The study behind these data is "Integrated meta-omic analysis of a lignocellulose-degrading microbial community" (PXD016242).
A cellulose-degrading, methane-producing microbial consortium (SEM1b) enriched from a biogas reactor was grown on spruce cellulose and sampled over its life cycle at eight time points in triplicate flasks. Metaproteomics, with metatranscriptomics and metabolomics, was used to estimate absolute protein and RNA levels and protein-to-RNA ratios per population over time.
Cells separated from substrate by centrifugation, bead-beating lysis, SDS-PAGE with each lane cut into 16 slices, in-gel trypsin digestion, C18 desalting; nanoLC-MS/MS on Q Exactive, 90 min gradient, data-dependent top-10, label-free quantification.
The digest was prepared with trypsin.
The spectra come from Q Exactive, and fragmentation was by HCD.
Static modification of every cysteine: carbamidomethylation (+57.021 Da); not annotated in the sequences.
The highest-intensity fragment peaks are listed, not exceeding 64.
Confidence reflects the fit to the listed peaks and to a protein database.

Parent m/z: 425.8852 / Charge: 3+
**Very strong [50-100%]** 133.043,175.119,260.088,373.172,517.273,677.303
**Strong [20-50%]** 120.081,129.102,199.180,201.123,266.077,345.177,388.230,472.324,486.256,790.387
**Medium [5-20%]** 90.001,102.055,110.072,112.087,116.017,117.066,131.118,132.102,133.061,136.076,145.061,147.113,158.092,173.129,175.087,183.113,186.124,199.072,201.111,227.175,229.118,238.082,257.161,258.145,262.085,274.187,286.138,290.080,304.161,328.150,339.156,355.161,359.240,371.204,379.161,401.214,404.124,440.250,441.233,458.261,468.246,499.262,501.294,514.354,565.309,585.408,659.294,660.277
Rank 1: SGDILLCENVR
Match confidence: confident, 99%
Mods: only the fixed ones
Formula: C52H90N16O19S
Backbone bonds with an ion: 9 of 10
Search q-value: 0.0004
Source protein: Phosphoglycerate kinase (pgk, B5Y8I0)
Order taken from the database: S1-G2
Marked peaks:
ion	m/z
imm(E)	102.055
imm(R-NH3)	112.087
a2	117.066
imm(C(cam))	133.043
b2	145.061
y1-NH3	158.092
y1	175.119
internal IL-CO	199.180
internal DI-CO	201.123
internal IL	227.175
internal DI	229.118
y2-NH3	257.161
b3	260.088
internal CE-CO	262.085
y2	274.187
internal GDI	286.138
internal CE	290.080
y5²⁺	339.156
a4	345.177
b4-H2O	355.161
y3-NH3	371.204
b4	373.172
y3	388.230
internal CEN	404.124
a5	458.261
b5-H2O	468.246
b5	486.256
y4-H2O	499.262
y4	517.273
y5-H2O	659.294
y5-NH3	660.277
y5	677.303
y6	790.387